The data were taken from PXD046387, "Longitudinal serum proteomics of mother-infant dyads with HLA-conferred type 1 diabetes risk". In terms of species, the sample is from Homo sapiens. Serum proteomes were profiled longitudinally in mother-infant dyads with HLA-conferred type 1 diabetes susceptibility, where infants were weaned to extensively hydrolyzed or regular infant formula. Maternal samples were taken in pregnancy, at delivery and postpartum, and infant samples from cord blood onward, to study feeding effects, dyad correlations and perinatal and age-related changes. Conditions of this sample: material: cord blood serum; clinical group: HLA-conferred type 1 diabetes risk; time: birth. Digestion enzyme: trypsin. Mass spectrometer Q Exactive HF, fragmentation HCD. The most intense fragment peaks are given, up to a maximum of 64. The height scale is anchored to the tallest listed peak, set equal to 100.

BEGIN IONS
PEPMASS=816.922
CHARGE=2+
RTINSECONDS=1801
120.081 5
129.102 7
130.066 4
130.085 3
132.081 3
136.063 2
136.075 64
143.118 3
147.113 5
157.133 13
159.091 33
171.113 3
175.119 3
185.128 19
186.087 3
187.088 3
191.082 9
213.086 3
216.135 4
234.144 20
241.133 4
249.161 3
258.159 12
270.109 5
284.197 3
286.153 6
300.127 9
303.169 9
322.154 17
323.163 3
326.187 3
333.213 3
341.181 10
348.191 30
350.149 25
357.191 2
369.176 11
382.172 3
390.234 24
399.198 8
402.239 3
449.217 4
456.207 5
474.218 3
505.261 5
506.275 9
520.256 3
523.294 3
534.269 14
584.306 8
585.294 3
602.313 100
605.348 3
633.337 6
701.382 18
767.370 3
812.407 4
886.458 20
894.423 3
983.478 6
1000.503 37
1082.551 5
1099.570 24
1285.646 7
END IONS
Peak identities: 147.11 (y1); 234.14 (y2); 333.21 (y3); 390.23 (y4); 505.26 (y5); 602.31 (y6); 701.38 (y7); 886.46 (y9); 1000.50 (y10); 1099.57 (y11); 1285.65 (y12); 185.13 (b2); 348.19 (b3); 534.27 (b4); 633.34 (b5); 129.10 (y1-H2O); 130.09 (y1-NH3); 216.14 (y2-H2O); 584.31 (y6-H2O); 812.41 (y8-NH3); 983.48 (y10-NH3); 1082.55 (y11-NH3); 157.13 (a2); 506.28 (a4); 186.09 (GQ internal); 213.09 (PD internal); 258.16 (WV-CO internal); 270.11 (PDG internal); 286.15 (WV internal); 300.13 (NGQ internal); 322.15 (YW-CO internal); 350.15 (YW internal); 369.18 (VPDG internal); 399.20 (VNGQ internal); 449.22 (YWV internal); 456.21 (PDGVS internal); 136.08 (immonium Y); 159.09 (immonium W)
Match: ALYWVNGQVPDGVSK - 0.99
Modified residues: none; Elemental formula: C75H113N19O22; Intensity explained: 86%; Backbone bonds with an ion: 12 of 14; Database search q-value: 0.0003; Protein's organism: Homo sapiens